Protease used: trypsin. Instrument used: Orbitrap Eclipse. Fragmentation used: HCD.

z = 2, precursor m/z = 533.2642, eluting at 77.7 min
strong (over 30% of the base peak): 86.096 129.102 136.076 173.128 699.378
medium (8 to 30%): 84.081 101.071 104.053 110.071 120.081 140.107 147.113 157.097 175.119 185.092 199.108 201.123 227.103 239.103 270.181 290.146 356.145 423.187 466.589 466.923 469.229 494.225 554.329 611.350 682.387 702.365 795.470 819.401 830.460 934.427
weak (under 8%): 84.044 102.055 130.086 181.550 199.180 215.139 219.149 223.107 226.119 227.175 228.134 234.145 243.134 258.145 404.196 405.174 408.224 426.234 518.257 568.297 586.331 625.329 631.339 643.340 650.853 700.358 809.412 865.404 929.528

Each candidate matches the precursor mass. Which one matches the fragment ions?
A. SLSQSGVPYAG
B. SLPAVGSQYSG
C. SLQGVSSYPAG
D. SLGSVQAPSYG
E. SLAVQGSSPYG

Option D, SLGSVQAPSYG.

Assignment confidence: almost certain
Annotation: 84.044 (Imm-Q-NH3), 86.096 (Imm-L/I), 101.071 (Imm-Q), 136.076 (Imm-Y), 173.128 (a(2)), 201.123 (b(2)), 239.103 (y(2)), 258.145 (b(3)), 405.174 (y(4)-H2O), 423.187 (y(4)), 426.234 (b(5)-H2O), 494.225 (y(5)), 625.329 (b(7)-H2O), 643.340 (b(7)), 809.412 (b(9)-H2O), 865.404 (y(9))